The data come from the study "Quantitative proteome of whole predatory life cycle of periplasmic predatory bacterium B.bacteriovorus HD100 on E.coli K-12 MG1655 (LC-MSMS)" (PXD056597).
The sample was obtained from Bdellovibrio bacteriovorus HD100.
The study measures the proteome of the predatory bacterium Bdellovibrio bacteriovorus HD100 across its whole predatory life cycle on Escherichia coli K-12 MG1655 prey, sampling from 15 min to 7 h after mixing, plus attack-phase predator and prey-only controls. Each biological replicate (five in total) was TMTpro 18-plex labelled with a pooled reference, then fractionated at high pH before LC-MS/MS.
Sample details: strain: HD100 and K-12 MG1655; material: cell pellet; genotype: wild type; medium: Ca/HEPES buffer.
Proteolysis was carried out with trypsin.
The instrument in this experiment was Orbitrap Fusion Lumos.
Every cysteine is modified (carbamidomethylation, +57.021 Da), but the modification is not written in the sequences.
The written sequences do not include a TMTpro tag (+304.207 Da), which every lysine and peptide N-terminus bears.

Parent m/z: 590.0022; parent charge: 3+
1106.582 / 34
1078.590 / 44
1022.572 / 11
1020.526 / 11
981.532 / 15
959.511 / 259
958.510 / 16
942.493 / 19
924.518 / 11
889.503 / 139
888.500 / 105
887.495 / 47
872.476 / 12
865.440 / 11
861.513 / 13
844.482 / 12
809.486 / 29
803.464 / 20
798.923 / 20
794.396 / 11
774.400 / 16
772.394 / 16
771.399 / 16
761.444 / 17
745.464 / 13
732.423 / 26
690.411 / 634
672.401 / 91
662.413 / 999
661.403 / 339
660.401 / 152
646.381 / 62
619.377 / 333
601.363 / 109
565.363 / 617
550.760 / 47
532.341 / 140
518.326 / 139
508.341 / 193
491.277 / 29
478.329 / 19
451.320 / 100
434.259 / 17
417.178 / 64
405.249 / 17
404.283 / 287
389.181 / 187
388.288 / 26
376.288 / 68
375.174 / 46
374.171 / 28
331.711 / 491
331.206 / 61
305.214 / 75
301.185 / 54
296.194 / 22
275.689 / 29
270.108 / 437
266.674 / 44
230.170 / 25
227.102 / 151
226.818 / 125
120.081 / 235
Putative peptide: VNTAPGDFPGGK
Posterior probability: 99%
PTMs: only the fixed ones
Formula: C67[13C]14H128N16[15N]4O23
Calculated monoisotopic mass: 1766.9812 Da
Error: +2.0 ppm
Intensity explained: 71%
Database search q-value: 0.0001
From protein: PhnB-like domain-containing protein (Bd1884, Q6MLW9)
Taxon: Bdellovibrio bacteriovorus
Measured neutral mass: 1766.985 Da
Labelled peaks:
| m/z | ion |
|---|---|
| 662.413 | y(4) |
| 690.411 | b(4) |
| 565.363 | y(3) |
| 331.711 | y(4)^2 |
| 270.108 | internal-PGD |
| 619.377 | b(3) |
| 404.283 | b(1) |
| 959.511 | b(7) |
| 120.081 | Imm-F |
| 508.341 | y(2) |
| 518.326 | b(2) |
| 601.363 | b(3)-H2O |
| 451.320 | y(1) |
| 672.401 | b(4)-H2O |
| 305.214 | whole tag |
| 376.288 | a(1) |
| 417.178 | internal-PGDF |
| 1078.590 | y(8) |
| 1106.582 | b(8) |
| 809.486 | y(5) |
| 942.493 | b(7)-NH3 |
| 405.249 | y(5)^2 |
| 981.532 | y(7) |
| 844.482 | b(6) |
| 924.518 | y(6) |